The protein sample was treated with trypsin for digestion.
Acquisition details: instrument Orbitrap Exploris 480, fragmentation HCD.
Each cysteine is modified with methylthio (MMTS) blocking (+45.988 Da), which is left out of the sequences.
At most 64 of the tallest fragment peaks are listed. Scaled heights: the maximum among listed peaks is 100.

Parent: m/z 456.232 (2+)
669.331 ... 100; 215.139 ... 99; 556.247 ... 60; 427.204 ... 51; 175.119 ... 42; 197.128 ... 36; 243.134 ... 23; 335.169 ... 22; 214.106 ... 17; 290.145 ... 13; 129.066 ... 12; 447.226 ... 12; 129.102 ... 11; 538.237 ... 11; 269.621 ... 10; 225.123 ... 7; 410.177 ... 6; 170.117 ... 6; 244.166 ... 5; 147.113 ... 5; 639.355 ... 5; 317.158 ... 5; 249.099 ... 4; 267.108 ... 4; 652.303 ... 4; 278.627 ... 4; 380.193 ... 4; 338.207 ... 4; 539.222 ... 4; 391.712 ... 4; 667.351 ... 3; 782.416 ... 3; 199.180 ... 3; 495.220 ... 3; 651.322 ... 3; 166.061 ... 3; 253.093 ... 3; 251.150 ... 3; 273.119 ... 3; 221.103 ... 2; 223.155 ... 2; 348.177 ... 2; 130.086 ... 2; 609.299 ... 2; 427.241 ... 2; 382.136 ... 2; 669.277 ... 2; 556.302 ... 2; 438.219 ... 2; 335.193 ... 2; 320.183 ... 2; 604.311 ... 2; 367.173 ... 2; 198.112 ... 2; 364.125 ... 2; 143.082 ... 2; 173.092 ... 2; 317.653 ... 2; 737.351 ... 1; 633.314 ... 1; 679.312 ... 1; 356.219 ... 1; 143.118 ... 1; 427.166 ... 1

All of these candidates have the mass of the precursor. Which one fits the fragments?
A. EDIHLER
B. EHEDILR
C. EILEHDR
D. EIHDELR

C fits best. Tally of matched b and y ions: 5 for A, 5 for B, 12 for C and 9 for D.

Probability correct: 0.99
Explained peaks: 175.119 -> y1+ | 215.139 -> a2+ | 225.123 -> b2-H2O+ | 243.134 -> b2+ | 249.099 -> internal EH-H2O | 253.093 -> internal HD | 267.108 -> internal EH | 269.621 -> y4-H2O++ | 273.119 -> y2-NH3+ | 278.627 -> y4++ | 290.145 -> y2+ | 335.169 -> y5++ | 338.207 -> b3-H2O+ | 356.219 -> b3+ | 364.125 -> internal EHD-H2O | 380.193 -> internal LEH | 382.136 -> internal EHD | 391.712 -> y6++ | 410.177 -> y3-NH3+ | 427.204 -> y3+ | 447.226 -> p-H2O++ | 495.220 -> internal LEHD | 538.237 -> y4-H2O+ | 539.222 -> y4-NH3+ | 556.247 -> y4+ | 604.311 -> b5-H2O+ | 651.322 -> y5-H2O+ | 652.303 -> y5-NH3+ | 669.331 -> y5+ | 737.351 -> b6+ | 782.416 -> y6+